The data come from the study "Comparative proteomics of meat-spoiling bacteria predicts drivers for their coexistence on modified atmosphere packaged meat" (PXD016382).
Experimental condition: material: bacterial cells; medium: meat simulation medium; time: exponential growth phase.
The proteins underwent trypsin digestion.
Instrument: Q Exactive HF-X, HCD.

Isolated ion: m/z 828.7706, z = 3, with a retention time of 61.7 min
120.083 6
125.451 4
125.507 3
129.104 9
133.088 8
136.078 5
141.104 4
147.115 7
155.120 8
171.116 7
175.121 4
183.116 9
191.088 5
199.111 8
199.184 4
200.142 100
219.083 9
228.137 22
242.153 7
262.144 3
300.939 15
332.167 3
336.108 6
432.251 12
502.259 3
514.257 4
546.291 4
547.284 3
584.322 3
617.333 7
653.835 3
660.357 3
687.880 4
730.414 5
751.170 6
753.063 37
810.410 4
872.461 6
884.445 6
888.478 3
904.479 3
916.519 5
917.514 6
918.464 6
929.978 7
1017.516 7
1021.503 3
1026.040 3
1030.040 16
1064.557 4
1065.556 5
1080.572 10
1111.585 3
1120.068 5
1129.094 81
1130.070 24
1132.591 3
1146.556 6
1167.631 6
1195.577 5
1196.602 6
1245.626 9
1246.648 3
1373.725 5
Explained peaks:
* 147.115 = y1 +K
* 262.144 = y2 +D
* 432.251 = y4 +GL
* 547.284 = y5 +D
* 660.357 = y6 +L
* 918.464 = y8 +EE
* 1017.516 = y9 +V
* 1146.556 = y10 +E
* 1245.626 = y11 +V
* 1373.725 = y12 +K
* 872.461 = y15++ +EQI
* 929.978 = y16++ +D
* 1030.040 = y18++ +SL
* 1080.572 = y19++ +T
* 1129.094 = y20++ +P
* 753.063 = y20+++
* 228.137 = b2 +NI
* 1111.585 = b10
* 129.104 = y1-H2O
* 1021.503 = y18-NH3++
* 1120.068 = y20-H2O++
* 904.479 = b16-NH3++
* 200.142 = a2
* 171.116 = int(GL)
* 199.111 = int(PT)
* 242.153 = int(QI)
* 514.257 = int(PTSLD)
Best match: NIPTSLDEQIKVEVEELDGLDK, probability 0.70; NIPTSLDEQIKVEVEEIDGLDK, probability 0.30
The sequence fits with Ile and with Leu.
Observed mass: 2483.290 Da
Another precursor seems to contribute: AM[Oxidation]LQMM[Oxidation]SVIAELER (2+), giving y1 175.121, b2 219.083, b3 332.167, y4 546.291, y5 617.333, y6 730.414, y8 916.519